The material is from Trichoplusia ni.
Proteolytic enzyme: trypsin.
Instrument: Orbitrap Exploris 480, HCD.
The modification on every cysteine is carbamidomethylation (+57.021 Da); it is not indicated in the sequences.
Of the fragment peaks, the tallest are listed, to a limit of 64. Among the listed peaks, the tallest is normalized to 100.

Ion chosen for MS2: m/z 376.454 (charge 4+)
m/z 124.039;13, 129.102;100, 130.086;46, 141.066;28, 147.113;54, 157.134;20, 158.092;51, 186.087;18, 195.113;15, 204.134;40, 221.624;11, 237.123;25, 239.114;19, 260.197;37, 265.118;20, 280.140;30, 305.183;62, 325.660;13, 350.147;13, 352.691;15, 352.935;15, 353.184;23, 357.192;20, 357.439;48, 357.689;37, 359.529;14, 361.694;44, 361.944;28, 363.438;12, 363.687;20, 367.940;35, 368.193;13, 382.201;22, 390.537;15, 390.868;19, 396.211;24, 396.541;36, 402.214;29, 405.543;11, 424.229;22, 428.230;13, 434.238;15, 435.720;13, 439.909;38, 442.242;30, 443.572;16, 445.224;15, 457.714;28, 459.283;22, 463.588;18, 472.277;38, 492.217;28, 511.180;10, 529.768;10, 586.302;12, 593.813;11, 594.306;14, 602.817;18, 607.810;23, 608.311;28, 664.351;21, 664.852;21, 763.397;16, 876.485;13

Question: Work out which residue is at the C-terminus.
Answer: It is lysine (K).

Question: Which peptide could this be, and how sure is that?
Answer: NALQRHNNIHTGK (99%)

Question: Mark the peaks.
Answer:
129.102,y1-H2O
130.086,y1-NH3
147.113,y1
158.092,a2
186.087,b2
204.134,y2
221.624,y4 2+
305.183,y3
359.529,y9 3+
402.214,y10 3+
424.229,y4-H2O
439.909,y11 3+
442.242,y4
463.588,y12 3+
593.813,y10-H2O 2+
594.306,y10-NH3 2+
602.817,y10 2+

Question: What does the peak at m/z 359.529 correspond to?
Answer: Ion: y9 3+. m/z: 359.529. Corresponds to the last 9 residues (RHNNIHTGK), charge 3+.

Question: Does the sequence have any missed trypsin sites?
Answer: Yes; the enzyme missed 1, after R5.